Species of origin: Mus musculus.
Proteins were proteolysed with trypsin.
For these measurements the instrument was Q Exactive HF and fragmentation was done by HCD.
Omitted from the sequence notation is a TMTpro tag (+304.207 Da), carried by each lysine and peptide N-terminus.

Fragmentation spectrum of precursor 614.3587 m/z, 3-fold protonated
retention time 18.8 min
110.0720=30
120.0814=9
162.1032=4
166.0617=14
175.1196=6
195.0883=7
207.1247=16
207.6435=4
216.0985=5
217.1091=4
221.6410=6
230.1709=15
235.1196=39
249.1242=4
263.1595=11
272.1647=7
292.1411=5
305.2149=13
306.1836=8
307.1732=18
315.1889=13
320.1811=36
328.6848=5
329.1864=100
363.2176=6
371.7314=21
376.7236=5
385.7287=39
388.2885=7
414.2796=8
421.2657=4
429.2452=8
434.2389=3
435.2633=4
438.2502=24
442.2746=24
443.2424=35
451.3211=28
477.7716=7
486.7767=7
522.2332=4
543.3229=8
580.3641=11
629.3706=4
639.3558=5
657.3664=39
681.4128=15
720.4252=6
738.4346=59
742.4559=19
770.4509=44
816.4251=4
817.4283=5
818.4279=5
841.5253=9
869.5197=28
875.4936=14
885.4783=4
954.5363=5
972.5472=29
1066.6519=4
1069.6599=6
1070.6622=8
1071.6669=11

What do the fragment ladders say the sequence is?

With m/z 614.3587 and charge 3+, the precursor has a neutral mass of 1840.054 Da.

Reading from the C-terminal end, the y series starts at water plus a proton (19.018):
y1 451.3211: +432.3033 = K(+304.21)
y2 580.3641: +129.0430 = E
y3 681.4128: +101.0487 = T
y4 738.4346: +57.0218 = G
y5 875.4936: +137.0590 = H
y6 972.5472: +97.0536 = P
Delta mass, final y ion to intact peptide (MH+): 868.51 = residues not identified by this step

Start at 1.007 (a proton) and follow the b series from the N-terminus:
b1 442.2746: +441.2673 = H with the terminal +304.21
b2 543.3229: +101.0483 = T
b3 657.3664: +114.0435 = N
b4 770.4509: +113.0845 = L/I
b5 869.5197: +99.0688 = V

This spectrum was matched to HTNLVPHGTEK, which has a computed mass of 1840.045 Da. Caveat: nothing in these steps tells L from I.

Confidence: 0.99
Ion assignments: 110.07 (H immonium) | 195.09 (HG internal) | 207.12 (PH-CO internal) | 216.10 (TN internal) | 221.64 (b1++) | 235.12 (PH internal) | 263.16 (b2-H2O++) | 272.16 (b2++) | 292.14 (PHG internal) | 305.21 (tag ion) | 320.18 (b3-H2O++) | 329.19 (b3++) | 376.72 (b4-H2O++) | 385.73 (b4++) | 414.28 (a1) | 429.25 (y5-H2O++) | 435.26 (b5++) | 438.25 (y5++) | 442.27 (b1) | 451.32 (y1) | 477.77 (y6-H2O++) | 486.78 (y6++) | 522.23 (PHGTE internal) | 543.32 (b2) | 580.36 (y2) | 629.37 (a3) | 639.36 (b3-H2O) | 657.37 (b3) | 681.41 (y3) | 720.43 (y4-H2O) | 738.43 (y4) | 742.46 (a4) | 770.45 (b4) | 841.53 (a5) | 869.52 (b5) | 875.49 (y5) | 954.54 (y6-H2O) | 972.55 (y6)